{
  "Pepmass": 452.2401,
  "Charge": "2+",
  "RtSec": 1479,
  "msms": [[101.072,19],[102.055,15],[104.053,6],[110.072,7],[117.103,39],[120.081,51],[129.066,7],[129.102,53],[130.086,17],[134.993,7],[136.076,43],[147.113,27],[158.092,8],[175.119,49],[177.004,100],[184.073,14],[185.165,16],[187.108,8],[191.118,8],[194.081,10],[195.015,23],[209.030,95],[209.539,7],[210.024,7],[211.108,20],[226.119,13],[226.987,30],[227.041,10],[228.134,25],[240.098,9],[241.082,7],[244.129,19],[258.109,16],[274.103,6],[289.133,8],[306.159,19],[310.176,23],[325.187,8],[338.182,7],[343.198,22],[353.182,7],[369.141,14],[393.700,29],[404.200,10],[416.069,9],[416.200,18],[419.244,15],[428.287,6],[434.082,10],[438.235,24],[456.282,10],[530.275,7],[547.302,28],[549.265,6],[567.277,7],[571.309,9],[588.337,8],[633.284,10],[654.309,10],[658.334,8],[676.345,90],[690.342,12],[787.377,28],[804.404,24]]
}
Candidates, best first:
* VQEQLMR: near certain, 99%
Formula: C37H66N12O12S
Monoisotopic mass: 902.4644 Da
Mass error: +1.4 ppm
Observed mass: 902.466 Da
Order taken from the database: none
Peak annotations: {"imm(Q)": 101.072, "imm(E)": 102.055, "imm(M)": 104.053, "y(1)-NH3": 158.092, "y(1)": 175.119, "b(2)-NH3": 211.108, "b(2)": 228.134, "y(2)-NH3": 289.133, "y(2)": 306.159, "y(6)-H2O^2+": 393.700, "y(3)": 419.244, "y(4)-NH3": 530.275, "y(4)": 547.302, "y(5)-H2O": 658.334, "y(5)": 676.345, "y(6)-NH3": 787.377, "y(6)": 804.404}
Probably co-isolated: KDVIDQSEGAYK, charge 3, m/z 451.56; its peaks: y(1) 147.113, b(2) 244.129, y(2) 310.176, b(3) 343.198, y(4) 438.235, b(4) 456.282, y(5) 567.277, b(5) 571.309, y(6) 654.309

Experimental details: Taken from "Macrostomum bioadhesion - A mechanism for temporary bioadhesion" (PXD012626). Sample organism: Macrostomum lignano. Recorded for this sample: strain: DV1. Digested with trypsin. Mass spectrometer Q Exactive, fragmentation HCD.